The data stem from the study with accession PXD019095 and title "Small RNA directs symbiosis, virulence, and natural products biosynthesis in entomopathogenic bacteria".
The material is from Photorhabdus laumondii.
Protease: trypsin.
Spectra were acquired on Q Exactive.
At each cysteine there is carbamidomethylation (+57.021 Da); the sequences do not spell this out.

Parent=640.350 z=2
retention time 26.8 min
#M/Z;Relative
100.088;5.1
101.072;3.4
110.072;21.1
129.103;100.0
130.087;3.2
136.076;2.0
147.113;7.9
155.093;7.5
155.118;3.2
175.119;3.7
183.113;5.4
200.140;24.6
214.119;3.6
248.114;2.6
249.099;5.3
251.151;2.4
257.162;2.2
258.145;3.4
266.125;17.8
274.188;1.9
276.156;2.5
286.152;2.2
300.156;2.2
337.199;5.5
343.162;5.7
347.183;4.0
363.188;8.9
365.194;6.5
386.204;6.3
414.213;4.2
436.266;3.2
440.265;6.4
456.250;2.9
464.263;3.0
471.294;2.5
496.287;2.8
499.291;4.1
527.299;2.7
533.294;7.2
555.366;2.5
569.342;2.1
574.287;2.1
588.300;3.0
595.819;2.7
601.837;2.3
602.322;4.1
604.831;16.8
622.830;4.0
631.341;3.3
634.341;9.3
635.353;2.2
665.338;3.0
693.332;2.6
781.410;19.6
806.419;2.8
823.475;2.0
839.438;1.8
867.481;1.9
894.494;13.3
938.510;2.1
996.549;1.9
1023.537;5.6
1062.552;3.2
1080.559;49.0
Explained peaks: 147.113 is y(1); 276.156 is y(2); 363.188 is y(3); 533.294 is y(5); 634.341 is y(6); 781.410 is y(7); 894.494 is y(8); 1023.537 is y(9); 1080.559 is y(10); 604.831 is y(11)^2; 200.140 is b(2); 257.162 is b(3); 386.204 is b(4); 499.291 is b(5); 129.103 is y(1)-18; 130.087 is y(1)-17; 258.145 is y(2)-18; 1062.552 is y(10)-18; 595.819 is y(11)-18^2; 183.113 is b(2)-17; 471.294 is a(5); 631.341 is parent-18^2; 300.156 is internal GEI; 635.353 is y(6) isotope
Proposed peptide: AKGEIFTGLSEK
Reliability: almost certain, 99%
Alternatives: -
Modified residues: none
Elemental formula: C57H94N14O19
Calculated mass: 1278.6820 Da
Protein match: UDP-N-acetylmuramoyl-tripeptide--D-alanyl-D-alanine ligase (murF, A0A6L9JIL8)
Position in protein: 207-218
Organism: Photorhabdus laumondii